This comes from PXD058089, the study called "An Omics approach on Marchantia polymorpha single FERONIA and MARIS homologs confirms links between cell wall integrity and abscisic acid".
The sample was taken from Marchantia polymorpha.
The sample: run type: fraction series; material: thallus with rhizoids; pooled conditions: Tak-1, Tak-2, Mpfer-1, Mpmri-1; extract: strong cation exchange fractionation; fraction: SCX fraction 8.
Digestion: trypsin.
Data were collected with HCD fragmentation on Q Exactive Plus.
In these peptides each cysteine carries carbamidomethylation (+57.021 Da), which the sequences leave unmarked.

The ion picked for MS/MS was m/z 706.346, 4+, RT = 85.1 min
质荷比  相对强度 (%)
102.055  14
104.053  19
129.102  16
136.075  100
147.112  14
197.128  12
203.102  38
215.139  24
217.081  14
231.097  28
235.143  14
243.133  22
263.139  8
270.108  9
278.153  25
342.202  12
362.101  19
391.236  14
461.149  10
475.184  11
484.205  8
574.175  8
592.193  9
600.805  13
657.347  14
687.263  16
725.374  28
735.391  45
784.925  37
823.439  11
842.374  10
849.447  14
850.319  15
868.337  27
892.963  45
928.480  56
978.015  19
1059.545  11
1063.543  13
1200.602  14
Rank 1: TEDDMLYVASEVGVLHSNEDKVIMK (0.99)
Calculated monoisotopic mass: 2821.3514 Da
Explained intensity: 84%
Protein: glutamate synthase (ferredoxin) (AXG93_3217s1470, A0A176VWF3)
Location: 488-512
Species: Marchantia polymorpha
Observed mass: 2821.355 Da
Assignments:
immonium E	102.055
immonium M	104.053
y1-H2O	129.102
immonium Y	136.075
y1	147.112
a2	203.102
internal SE	217.081
b2	231.097
internal YV-CO	235.143
internal YV	263.139
y2	278.153
internal DDM	362.101
y3	391.236
b4	461.149
internal DDML	475.184
b5-H2O	574.175
b5	592.193
y10++	600.805
y11++	657.347
b6-H2O	687.263
y13++	735.391
y14++	784.925
y15++	849.447
b7-H2O	850.319
b7	868.337
y16++	892.963
y17++	928.480
y18++	978.015
y19++	1059.545
y9	1063.543
y10	1200.602